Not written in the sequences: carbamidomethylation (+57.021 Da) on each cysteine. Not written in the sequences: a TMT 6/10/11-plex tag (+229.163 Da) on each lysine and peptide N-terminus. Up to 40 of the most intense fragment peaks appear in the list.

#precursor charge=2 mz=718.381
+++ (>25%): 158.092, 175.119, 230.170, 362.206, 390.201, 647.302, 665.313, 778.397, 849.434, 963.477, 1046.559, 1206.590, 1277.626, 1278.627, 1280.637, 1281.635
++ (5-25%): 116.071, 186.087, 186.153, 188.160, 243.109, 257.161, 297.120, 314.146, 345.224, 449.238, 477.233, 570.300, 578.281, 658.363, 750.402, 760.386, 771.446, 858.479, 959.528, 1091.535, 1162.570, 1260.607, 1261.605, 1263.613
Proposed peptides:
1. CSTSIANQAVR	almost certain, 99%
Modified residues: only the fixed ones | Matched intensity: 71% | Bond coverage: 10 of 10 | Source protein: PDZ and LIM domain protein 2 (PDLIM2, Q96JY6) | Residues: 289-299 | Taxon: Homo sapiens | Neutral mass: 1434.747 Da
Fragment ions:
| m/z | ion |
|---|---|
| 158.092 | y1-17 |
| 175.119 | y1 |
| 186.087 | int(AN) |
| 230.170 | intact tag |
| 243.109 | int(NQ) |
| 257.161 | y2-17 |
| 314.146 | int(ANQ) |
| 345.224 | y3 |
| 362.206 | a1 |
| 390.201 | b1 |
| 449.238 | a2 |
| 477.233 | b2 |
| 570.300 | y5-17 |
| 578.281 | b3 |
| 647.302 | b4-18 |
| 658.363 | y6 |
| 665.313 | b4 |
| 750.402 | a5 |
| 760.386 | b5-18 |
| 771.446 | y7 |
| 778.397 | b5 |
| 849.434 | b6 |
| 858.479 | y8 |
| 959.528 | y9 |
| 963.477 | b7 |
| 1046.559 | y10 |
| 1091.535 | b8 |
| 1162.570 | b9 |

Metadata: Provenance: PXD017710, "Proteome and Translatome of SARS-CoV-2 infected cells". The material is from Homo sapiens. Sample conditions: run type: fraction series; material: cells; fraction: 4. Digestion protease: trypsin. Acquisition: HCD on Q Exactive HF.